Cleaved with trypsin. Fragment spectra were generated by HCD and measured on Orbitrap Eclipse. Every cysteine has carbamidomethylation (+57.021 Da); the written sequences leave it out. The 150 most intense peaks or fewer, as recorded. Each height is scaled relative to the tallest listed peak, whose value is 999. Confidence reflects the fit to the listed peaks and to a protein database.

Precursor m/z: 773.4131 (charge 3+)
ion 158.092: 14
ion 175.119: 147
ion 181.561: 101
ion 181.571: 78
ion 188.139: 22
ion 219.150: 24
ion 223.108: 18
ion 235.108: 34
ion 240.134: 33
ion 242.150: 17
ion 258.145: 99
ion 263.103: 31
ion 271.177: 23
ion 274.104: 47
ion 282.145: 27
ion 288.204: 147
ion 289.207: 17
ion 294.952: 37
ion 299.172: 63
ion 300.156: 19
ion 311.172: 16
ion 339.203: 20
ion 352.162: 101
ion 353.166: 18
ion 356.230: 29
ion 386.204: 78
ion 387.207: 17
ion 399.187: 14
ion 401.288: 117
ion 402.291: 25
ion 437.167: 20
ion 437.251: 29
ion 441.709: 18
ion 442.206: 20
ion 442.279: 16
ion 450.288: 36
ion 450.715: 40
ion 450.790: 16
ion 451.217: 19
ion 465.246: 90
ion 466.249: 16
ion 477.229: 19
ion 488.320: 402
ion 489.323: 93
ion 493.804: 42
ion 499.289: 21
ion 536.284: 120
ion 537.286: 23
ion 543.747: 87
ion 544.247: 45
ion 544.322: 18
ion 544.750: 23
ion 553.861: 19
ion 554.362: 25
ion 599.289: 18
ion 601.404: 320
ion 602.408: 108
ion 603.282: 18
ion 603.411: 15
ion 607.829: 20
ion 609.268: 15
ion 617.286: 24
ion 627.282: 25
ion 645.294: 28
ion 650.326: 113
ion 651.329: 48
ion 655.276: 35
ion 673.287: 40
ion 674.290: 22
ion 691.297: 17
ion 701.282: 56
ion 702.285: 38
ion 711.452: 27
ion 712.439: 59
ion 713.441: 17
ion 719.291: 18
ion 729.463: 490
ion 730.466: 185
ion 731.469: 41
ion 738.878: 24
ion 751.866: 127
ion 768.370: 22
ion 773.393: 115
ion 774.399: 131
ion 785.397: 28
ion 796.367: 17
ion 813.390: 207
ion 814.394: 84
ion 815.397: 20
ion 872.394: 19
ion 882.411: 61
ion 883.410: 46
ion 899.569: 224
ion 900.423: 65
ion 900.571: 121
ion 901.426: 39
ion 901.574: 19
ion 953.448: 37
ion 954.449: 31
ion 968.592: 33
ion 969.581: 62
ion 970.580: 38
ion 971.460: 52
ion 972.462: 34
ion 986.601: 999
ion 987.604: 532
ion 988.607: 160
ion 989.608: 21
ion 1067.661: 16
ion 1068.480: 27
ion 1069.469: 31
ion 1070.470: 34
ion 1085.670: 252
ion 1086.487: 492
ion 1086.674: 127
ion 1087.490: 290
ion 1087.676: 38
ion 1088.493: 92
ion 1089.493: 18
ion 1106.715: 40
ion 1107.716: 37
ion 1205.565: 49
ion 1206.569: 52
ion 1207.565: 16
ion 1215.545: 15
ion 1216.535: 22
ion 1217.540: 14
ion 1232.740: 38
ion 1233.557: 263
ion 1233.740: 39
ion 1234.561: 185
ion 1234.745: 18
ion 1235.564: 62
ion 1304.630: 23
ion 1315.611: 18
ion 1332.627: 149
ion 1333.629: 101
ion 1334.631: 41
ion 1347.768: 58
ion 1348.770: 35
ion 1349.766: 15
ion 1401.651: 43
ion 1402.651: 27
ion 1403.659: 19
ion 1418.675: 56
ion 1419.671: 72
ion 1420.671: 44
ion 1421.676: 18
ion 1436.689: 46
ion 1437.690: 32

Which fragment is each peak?
- y(1)+ +R, 175.119
- y(2)+ +L, 288.204
- y(3)+ +I, 401.288
- y(4)+ +S, 488.320
- y(5)+ +L, 601.404
- y(6)+ +Q, 729.463
- y(7)+ +K[Acetyl], 899.569
- y(7)++, 450.288
- y(8)+ +S, 986.601
- y(8)++, 493.804
- y(9)+ +V, 1085.670
- y(10)+ +F, 1232.740
- y(11)+ +D, 1347.768
- b(3)+ +VDH, 352.162
- b(4)+ +L, 465.246
- b(5)+ +A, 536.284
- b(6)+ +N, 650.326
- b(7)+ +Y, 813.390
- b(8)+ +S, 900.423
- b(8)++, 450.715
- b(9)+ +A, 971.460
- b(10)+ +D, 1086.487
- b(10)++, 543.747
- b(11)+ +F, 1233.557
- b(11)++, 617.286
- b(12)+ +V, 1332.627
- y(1)-NH3+, 158.092
- y(2)-NH3+, 271.177
- y(6)-H2O+, 711.452
- y(6)-NH3+, 712.439
- y(6)-H2O++, 356.230
- y(8)-H2O+, 968.592
- y(8)-NH3+, 969.581
- y(9)-H2O+, 1067.661
- b(7)-NH3+, 796.367
- b(8)-H2O+, 882.411
- b(8)-H2O++, 441.709
- b(8)-NH3++, 442.206
- b(9)-H2O+, 953.448
- b(9)-H2O++, 477.229
- b(10)-H2O+, 1068.480
- b(10)-NH3+, 1069.469
- b(11)-H2O+, 1215.545
- b(11)-NH3+, 1216.535
- b(13)-H2O+, 1401.651
- a(4)+, 437.251
- a(7)+, 785.397
- a(11)+, 1205.565
- a(12)+, 1304.630
- internal DF-CO, 235.108
- internal SK[Acetyl]-H2O, 240.134
- internal QL, 242.150
- internal SK[Acetyl], 258.145
- internal DF, 263.103
- internal SAD, 274.104
- internal K[Acetyl]Q, 299.172
- internal SK[Acetyl]Q, 386.204
- internal YSAD, 437.167
- internal SK[Acetyl]QL, 499.289
- y(2)+ iso1, 289.207
- b(3)+ iso1, 353.166
- internal SK[Acetyl]Q iso1, 387.207
- y(3)+ iso1, 402.291
- y(7)++ iso1, 450.790
- b(8)++ iso1, 451.217
- b(4)+ iso1, 466.249
- y(4)+ iso1, 489.323
- b(5)+ iso1, 537.286
- b(10)++ iso1, 544.247
- b(10)++ iso2, 544.750
- y(5)+ iso1, 602.408
- y(5)+ iso2, 603.411
- b(6)+ iso1, 651.329
- y(6)-NH3+ iso1, 713.441
- y(6)+ iso1, 730.466
- y(6)+ iso2, 731.469
- b(7)+ iso1, 814.394
- b(7)+ iso2, 815.397
- b(8)-H2O+ iso1, 883.410
- y(7)+ iso1, 900.571
- b(8)+ iso1, 901.426
- y(7)+ iso2, 901.574
- b(9)-H2O+ iso1, 954.449
- y(8)-NH3+ iso1, 970.580
- b(9)+ iso1, 972.462
- y(8)+ iso1, 987.604
- y(8)+ iso2, 988.607
- y(8)+ iso3, 989.608
- b(10)-NH3+ iso1, 1070.470
- y(9)+ iso1, 1086.674
- b(10)+ iso1, 1087.490
- y(9)+ iso2, 1087.676
- b(10)+ iso2, 1088.493
- b(10)+ iso3, 1089.493
- a(11)+ iso1, 1206.569
- a(11)+ iso2, 1207.565
- b(11)-NH3+ iso1, 1217.540
- y(10)+ iso1, 1233.740
- b(11)+ iso1, 1234.561
- y(10)+ iso2, 1234.745
- b(11)+ iso2, 1235.564
- b(12)+ iso1, 1333.629
- b(12)+ iso2, 1334.631
- y(11)+ iso1, 1348.770
- y(11)+ iso2, 1349.766
- b(13)-H2O+ iso1, 1402.651
- b(13)-H2O+ iso2, 1403.659

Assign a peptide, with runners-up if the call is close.
1. VDHLANYSADFVSK[Acetyl]QLSILR, probability 99%

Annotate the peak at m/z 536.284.
m/z 536.284 = b(5)+; the first 5 residues (VDHLA), charge 1+.